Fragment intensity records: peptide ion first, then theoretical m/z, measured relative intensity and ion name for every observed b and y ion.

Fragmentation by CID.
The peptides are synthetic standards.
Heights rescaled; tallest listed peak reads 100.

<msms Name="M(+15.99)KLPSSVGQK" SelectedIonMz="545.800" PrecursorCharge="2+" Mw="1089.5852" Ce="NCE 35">
<mz>276.138 332.193 389.222 431.261 472.282 518.293 605.325 702.378 759.407 815.462 816.428 944.487</mz>
<int>23 3 46 2 2 2 2 100 2 32 10 3</int>
<ann>"b2" "y3" "b3" "y4" "y9(2+)" "y5" "y6" "y7" "b7" "y8" "b8" "b9"</ann>
</msms>

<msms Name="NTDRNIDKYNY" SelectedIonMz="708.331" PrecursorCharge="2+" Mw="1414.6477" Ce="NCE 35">
<mz>216.098 296.124 331.125 408.200 459.187 465.222 479.241 487.226 543.272 560.773 587.282 601.269 617.794 651.310 702.309 714.353 829.380 929.436 957.475 1085.537 1120.538 1200.564</mz>
<int>3 7 1 3 13 1 4 6 39 62 43 17 100 9 3 14 81 1 52 3 14 1</int>
<ann>"b2" "y2" "b3" "y6(2+)" "y3" "y7(2+)" "b8(2+)" "b4" "y8(2+)" "b9(2+)" "y4" "b5" "b10(2+)" "y10(2+)" "y5" "b6" "b7" "y7" "b8" "y8" "b9" "y9"</ann>
</msms>

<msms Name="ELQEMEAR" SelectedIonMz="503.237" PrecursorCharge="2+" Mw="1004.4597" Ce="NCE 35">
<mz>175.119 243.134 246.156 371.193 375.199 382.174 631.276 635.282 760.318 763.340 831.355</mz>
<int>12 7 77 6 100 41 3 84 4 25 3</int>
<ann>"y1" "b2" "y2" "b3" "y3" "y6(2+)" "b5" "y5" "b6" "y6" "b7"</ann>
</msms>

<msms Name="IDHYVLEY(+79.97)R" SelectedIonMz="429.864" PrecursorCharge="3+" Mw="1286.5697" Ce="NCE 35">
<mz>175.119 183.592 229.118 265.124 274.099 314.658 330.641 366.177 371.200 380.175 418.149 461.707 529.241 530.237 547.191 557.236 587.750 628.309 660.275 741.393 759.344</mz>
<int>4 1 2 21 9 21 100 4 19 3 47 3 21 10 91 2 23 79 37 10 2</int>
<ann>"y1" "b3(2+)" "b2" "b4(2+)" "y3(2+)" "b5(2+)" "y4(2+)" "b3" "b6(2+)" "y5(2+)" "y2" "y6(2+)" "b4" "y7(2+)" "y3" "b8(2+)" "y8(2+)" "b5" "y4" "b6" "y5"</ann>
</msms>